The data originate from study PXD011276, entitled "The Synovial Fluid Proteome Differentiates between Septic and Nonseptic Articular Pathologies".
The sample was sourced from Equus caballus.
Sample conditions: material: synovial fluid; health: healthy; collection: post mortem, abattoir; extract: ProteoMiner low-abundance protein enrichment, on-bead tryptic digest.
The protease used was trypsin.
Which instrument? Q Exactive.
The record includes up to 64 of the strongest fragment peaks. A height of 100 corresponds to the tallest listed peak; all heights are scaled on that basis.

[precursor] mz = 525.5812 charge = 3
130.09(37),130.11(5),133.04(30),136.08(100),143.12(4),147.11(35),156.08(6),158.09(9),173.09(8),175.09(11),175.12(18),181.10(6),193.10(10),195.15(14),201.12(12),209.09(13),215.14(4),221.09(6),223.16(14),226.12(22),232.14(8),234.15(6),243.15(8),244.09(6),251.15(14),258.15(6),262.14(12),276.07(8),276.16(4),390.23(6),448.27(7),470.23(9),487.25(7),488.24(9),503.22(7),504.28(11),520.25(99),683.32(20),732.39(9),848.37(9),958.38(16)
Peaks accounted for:
| m/z | ion |
|---|---|
| 147.11 | y1 |
| 262.14 | y2 |
| 390.23 | y3 |
| 504.28 | y4 |
| 732.39 | y6 |
| 520.25 | b4 |
| 683.32 | b5 |
| 958.38 | b7 |
| 130.09 | y1-NH3 |
| 487.25 | y4-NH3 |
| 503.22 | b4-NH3 |
| 243.15 | int NK |
| 276.07 | int C[Carbamidomethyl]D |
| 133.04 | imm. C(cam) |
| 136.08 | imm. Y |
Possible peptides:
1) RFTDYC[Carbamidomethyl]DLNKDK: firm
Mods: carbamidomethylation on C6; Molecular formula: C67H103N19O23S; Error: +1.4 ppm; Cleavages seen: 8 of 11; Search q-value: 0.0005; Species: Equus caballus; Residues the ladder does not order: R1-D4